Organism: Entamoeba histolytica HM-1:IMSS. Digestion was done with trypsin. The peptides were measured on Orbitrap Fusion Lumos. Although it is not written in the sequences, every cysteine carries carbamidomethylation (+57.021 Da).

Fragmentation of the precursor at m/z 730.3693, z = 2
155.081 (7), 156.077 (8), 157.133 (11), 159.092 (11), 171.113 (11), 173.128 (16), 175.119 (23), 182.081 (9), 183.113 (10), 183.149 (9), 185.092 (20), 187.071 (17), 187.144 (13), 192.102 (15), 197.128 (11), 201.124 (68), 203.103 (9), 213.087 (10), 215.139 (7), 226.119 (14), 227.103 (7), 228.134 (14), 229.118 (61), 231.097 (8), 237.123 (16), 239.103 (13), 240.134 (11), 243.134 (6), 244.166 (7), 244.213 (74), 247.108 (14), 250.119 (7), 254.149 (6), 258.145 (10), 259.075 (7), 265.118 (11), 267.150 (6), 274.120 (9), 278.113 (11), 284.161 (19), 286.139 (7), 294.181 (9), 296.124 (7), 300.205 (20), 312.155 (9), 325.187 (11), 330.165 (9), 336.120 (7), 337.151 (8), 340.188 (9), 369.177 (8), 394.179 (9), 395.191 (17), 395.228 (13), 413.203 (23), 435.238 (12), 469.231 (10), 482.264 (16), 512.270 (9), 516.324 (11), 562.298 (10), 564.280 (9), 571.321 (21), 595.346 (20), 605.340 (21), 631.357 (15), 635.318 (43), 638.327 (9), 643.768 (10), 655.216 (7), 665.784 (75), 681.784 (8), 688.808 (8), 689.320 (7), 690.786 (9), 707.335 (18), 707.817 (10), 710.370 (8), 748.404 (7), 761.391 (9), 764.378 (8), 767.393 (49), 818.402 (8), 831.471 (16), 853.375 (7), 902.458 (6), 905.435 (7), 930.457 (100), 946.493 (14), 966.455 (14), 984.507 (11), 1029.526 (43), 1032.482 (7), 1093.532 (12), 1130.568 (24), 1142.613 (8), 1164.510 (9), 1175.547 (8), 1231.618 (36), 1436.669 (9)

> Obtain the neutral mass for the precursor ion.
Multiplying (m/z − 1.00728) by 2 gives a neutral mass of 1458.724 Da.

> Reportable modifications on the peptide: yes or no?
No, none.

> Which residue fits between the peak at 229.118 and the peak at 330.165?
The spacing comes out at 101.047. That corresponds to threonine (T), residue mass 101.048.

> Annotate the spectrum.
201.124 = a2, 229.118 = b2, 286.139 = int(GDI), 294.181 = y2, 312.155 = b3-H2O, 330.165 = b3, 336.120 = int(YGD), 395.228 = y3, 413.203 = b4-H2O, 482.264 = y4, 512.270 = b5-H2O, 595.346 = y5, 710.370 = y6, 767.393 = y7, 930.457 = y8, 1029.526 = y9, 1130.568 = y10, 1231.618 = y11

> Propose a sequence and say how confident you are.
VETTVYGDISTFK
Certainty: 99%

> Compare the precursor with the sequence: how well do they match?
Calculated m/z 730.3694 implies an error of -0.1 ppm.